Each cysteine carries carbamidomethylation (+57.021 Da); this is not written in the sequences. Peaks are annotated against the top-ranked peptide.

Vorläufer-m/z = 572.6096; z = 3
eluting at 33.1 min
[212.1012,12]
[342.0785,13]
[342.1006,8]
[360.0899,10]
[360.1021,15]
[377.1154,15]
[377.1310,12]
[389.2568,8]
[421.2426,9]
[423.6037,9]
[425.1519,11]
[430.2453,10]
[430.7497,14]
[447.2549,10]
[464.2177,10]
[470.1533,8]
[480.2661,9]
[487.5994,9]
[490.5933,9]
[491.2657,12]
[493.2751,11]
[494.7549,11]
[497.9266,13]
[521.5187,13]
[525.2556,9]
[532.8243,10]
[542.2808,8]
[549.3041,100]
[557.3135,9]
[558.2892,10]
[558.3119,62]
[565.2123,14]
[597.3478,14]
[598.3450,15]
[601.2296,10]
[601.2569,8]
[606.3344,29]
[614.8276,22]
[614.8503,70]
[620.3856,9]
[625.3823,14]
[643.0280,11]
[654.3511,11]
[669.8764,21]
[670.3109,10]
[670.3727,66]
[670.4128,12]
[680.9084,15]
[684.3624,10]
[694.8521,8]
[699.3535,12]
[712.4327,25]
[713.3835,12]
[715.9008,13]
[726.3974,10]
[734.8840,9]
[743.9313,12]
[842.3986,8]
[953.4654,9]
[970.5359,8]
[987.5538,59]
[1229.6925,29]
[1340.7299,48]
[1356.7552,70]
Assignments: 549.3041 = y9-H2O²⁺, 614.8503 = y10²⁺, 670.3727 = y11²⁺, 558.3119 = y9²⁺, 987.5538 = y8, 606.3344 = y10-NH3²⁺, 377.1154 = b3, 625.3823 = y5, 601.2296 = b5, 430.2453 = y7²⁺, 421.2426 = y7-H2O²⁺, 734.8840 = y12²⁺, 389.2568 = y3, 970.5359 = y8-NH3
Ranking:
1. CSEQ[-17.0265]LQQFSHVNKK, 0.65
2. CSEQLQ[-17.0265]QFSHVNKK, 0.05
3. anything else, 0.30
Positional isomers that this scan does not fully resolve.
Observed mass: 1714.807 Da

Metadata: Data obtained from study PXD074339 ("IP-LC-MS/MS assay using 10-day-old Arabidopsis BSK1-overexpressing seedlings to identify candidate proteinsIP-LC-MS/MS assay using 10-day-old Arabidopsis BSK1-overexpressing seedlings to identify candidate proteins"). The sample material stems from Arabidopsis thaliana. Sample conditions: material: seedlings; time: 10 days; extract: anti-GFP immunoprecipitation. The peptides come from proteins digested with trypsin. Acquired on timsTOF Pro with CID.